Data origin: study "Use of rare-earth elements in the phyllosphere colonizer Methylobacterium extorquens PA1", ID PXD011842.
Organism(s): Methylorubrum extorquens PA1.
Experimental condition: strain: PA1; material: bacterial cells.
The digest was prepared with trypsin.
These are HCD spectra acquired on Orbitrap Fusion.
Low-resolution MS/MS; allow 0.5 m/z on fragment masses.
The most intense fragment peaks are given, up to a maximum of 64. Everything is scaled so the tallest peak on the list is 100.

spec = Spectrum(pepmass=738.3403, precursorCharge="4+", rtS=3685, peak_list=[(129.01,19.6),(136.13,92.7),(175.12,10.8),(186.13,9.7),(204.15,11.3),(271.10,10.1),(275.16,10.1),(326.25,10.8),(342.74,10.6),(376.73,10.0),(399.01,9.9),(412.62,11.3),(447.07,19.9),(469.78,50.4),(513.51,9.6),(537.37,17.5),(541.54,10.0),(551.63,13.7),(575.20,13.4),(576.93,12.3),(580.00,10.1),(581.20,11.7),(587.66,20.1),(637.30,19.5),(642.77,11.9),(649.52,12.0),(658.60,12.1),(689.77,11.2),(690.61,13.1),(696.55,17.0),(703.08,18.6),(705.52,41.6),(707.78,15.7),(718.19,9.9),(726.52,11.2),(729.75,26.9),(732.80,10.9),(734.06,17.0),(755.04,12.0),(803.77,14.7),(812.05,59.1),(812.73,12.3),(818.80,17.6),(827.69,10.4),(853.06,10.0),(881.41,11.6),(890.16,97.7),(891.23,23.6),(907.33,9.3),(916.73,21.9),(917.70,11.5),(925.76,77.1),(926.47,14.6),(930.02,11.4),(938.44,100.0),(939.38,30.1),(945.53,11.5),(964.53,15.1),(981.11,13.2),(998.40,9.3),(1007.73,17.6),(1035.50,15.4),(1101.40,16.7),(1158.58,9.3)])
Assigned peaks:
mz,ion
204.15,y2 +GK
690.61,y6
705.52,y12++
755.04,y13++ +V
812.05,y14++ +N
890.16,y16++ +GV
925.76,y17++ +A
637.30,b5
938.44,b7 +WD
469.78,b7++
1101.40,b8 +Y
186.13,y2-H2O
916.73,b23+++ or y17-H2O++
734.06,parent-H2O++++
136.13,imm. Y
939.38,b7 isotope
Call: (cam)-TPHDEWDYAGVNVMMLSEQKDKDGK, long shot, 25%; TPH(cam)DEWDYAGVNVMMLSEQKDKDGK, long shot, 5%; another sequence or form, likely, 70%
Precursor neutral mass: 2949.332 Da